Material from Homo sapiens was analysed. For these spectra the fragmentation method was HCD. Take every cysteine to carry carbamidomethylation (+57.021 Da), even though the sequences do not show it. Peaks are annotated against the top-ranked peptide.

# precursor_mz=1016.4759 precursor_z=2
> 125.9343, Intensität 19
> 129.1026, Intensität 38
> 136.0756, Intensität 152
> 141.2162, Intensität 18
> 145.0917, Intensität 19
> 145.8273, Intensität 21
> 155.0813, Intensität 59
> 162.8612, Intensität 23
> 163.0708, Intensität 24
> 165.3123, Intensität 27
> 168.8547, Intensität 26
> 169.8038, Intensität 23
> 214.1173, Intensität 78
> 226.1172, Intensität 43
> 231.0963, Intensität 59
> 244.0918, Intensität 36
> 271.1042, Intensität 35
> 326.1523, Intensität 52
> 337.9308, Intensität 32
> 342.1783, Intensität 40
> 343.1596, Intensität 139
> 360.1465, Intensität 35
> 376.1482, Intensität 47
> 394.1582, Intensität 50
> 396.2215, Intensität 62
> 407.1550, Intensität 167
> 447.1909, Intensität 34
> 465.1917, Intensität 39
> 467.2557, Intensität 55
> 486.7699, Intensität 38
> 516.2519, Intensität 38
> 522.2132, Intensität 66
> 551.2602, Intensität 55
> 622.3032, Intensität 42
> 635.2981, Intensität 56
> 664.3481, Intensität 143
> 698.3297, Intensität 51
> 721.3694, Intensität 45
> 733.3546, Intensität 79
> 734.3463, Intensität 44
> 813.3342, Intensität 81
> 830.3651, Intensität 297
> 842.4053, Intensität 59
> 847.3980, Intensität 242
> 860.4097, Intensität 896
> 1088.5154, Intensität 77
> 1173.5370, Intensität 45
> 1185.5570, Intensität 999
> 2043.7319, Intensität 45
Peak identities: y2+ 163.07; y5+ 394.16; y6+ 465.19; y7+ 522.21; y8+ 635.30; y11+ 860.41; y13+ 1088.52; y14+ 1185.56; b2+ 214.12; b3+ 343.16; b6+ 733.35; b7+ 847.40; y5-H2O+ 376.15; y6-H2O+ 447.19; y11-H2O+ 842.41; b7-NH3+ 830.37; internal PG 155.08; internal PGA 226.12; internal NE 244.09; internal PPM 326.15; internal LNN 342.18; internal PGALG 396.22; internal NEY 407.16; internal PPMPGA 551.26; immonium Y 136.08
Peptide candidates:
* VNEYLNNPPMPGALGASGSSG: high, 99%
Chemical formula: C86H134N24O31S; Theoretical neutral mass: 2030.9368 Da; Precursor mass error: +0.2 ppm; Intensity explained: 79%; Bonds covered: 11 of 20; Protein match: Proteasomal ubiquitin receptor ADRM1 (ADRM1, Q16186); Residues: 124-144; Measured neutral mass: 2030.937 Da